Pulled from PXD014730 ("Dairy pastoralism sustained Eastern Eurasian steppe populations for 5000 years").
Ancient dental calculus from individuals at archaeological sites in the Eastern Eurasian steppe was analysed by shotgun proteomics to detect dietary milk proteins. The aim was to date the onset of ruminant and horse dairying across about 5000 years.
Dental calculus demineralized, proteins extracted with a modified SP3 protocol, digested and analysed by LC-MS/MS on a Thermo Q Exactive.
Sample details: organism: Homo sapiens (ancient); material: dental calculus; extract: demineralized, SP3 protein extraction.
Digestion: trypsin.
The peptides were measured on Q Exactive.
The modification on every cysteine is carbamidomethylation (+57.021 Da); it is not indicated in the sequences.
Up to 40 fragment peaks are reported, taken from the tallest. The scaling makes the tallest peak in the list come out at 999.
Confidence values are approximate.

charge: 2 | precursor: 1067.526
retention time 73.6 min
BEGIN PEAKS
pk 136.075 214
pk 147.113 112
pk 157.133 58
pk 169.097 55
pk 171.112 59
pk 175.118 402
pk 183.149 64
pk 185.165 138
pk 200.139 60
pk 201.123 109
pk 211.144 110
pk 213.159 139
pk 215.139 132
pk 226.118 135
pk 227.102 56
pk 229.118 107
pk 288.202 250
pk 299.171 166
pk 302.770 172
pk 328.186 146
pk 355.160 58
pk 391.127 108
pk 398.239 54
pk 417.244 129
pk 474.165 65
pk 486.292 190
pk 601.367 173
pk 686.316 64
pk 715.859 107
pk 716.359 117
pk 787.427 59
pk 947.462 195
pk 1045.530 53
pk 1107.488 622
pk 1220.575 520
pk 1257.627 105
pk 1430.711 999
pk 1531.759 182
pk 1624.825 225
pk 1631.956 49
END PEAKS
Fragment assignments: 175.118: y1 | 183.149: int PI-CO | 185.165: a2 | 201.123: int LD-CO | 211.144: int PI | 213.159: b2 | 229.118: int LD | 288.202: y2 | 328.186: b3 | 391.127: int DAGM[Oxidation] | 417.244: y3 | 601.367: y5 | 686.316: b7-H2O | 715.859: y12 2+ | 716.359: y12 2+ 13C | 787.427: y7 | 947.462: y8 | 1107.488: y9 | 1220.575: y10 | 1430.711: y12 | 1531.759: y13
Proposed peptide: VLDAGM[Oxidation]TPILCCGEALEIR (prob. 99%)
Molecular formula: C89H152N24O30S3 | Matched intensity: 70% | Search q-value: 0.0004 | Precursor neutral mass: 2133.037 Da | Residues whose order the peaks leave open: V1-L2, A4-M6, P8-I9, G13-E14, A15-L16